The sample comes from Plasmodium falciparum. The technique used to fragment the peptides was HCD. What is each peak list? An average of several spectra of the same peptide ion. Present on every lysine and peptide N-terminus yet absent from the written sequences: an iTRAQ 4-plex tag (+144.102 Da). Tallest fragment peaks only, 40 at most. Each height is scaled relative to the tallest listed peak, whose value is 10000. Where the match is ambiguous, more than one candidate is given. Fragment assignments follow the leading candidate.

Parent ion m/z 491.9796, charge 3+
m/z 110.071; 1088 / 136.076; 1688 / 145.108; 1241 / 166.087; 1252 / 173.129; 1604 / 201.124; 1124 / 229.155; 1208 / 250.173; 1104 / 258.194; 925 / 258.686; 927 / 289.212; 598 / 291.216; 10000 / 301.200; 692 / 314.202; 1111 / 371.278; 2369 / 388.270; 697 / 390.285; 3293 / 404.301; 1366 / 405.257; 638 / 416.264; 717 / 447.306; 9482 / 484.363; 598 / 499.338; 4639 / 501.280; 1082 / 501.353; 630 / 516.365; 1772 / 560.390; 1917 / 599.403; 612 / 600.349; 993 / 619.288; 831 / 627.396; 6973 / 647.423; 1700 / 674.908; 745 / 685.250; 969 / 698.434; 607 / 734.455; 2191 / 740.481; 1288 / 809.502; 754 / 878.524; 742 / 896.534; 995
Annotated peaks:
291.216  y1
447.306  y3
627.396  b4
499.338  b3
390.285  y2
371.278  b2
734.455  y6
560.390  y4
647.423  y5
173.129  LS-CO internal
740.481  b5
145.108  tag ion
201.124  LS internal
896.534  b7-H2O
258.194  b1
809.502  b6-H2O
599.403  a4
Possible sequences:
#1 LLQQLSSLGVK [99%]
PTMs: only the fixed ones
Elemental formula: C61[13C]6H120N16[15N]2O18
Theoretical neutral mass: 1472.9170 Da
Bonds covered: 10 of 10
Stretches of unproven order: none